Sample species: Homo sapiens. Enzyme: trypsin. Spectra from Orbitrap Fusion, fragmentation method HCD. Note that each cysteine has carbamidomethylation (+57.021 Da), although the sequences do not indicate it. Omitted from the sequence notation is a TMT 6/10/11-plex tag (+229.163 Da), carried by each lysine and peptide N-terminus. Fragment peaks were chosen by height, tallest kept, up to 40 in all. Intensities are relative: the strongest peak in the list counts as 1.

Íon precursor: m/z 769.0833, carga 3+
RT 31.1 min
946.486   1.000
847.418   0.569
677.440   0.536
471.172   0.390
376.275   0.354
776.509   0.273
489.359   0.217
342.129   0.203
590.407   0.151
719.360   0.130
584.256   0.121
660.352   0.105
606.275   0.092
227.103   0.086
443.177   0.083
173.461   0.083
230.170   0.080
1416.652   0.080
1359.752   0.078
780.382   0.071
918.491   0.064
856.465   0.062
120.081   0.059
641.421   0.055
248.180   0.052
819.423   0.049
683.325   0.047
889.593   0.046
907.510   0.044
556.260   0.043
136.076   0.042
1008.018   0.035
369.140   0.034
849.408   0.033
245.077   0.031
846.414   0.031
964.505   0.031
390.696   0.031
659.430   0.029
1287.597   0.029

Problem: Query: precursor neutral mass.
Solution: By the relation M = (m/z − 1.00728) × 3, M is 2304.228 Da.

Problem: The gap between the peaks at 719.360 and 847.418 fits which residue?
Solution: With a residue mass of 128.059, glutamine (Q) matches the gap of 128.058.

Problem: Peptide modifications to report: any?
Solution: No, none.

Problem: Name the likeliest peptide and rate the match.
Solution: ECSLQVPEDELVSTLK - 99%

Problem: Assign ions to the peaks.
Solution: 946.486 [b(6)]; 847.418 [b(5)]; 677.440 [y(4)]; 471.172 [internal PEDE]; 376.275 [y(1)]; 776.509 [y(5)]; 489.359 [y(2)]; 342.129 [internal PED]; 590.407 [y(3)]; 719.360 [b(4)]; 584.256 [internal PEDEL]; 606.275 [b(3)]; 227.103 [internal PE]; 230.170 [intact tag]; 1416.652 [b(10)]; 1359.752 [y(10)]; 918.491 [a(6)]; 819.423 [a(5)]; 683.325 [internal PEDELV]; 889.593 [y(6)]; 245.077 [internal ED]; 659.430 [y(4)-H2O]; 1287.597 [b(9)]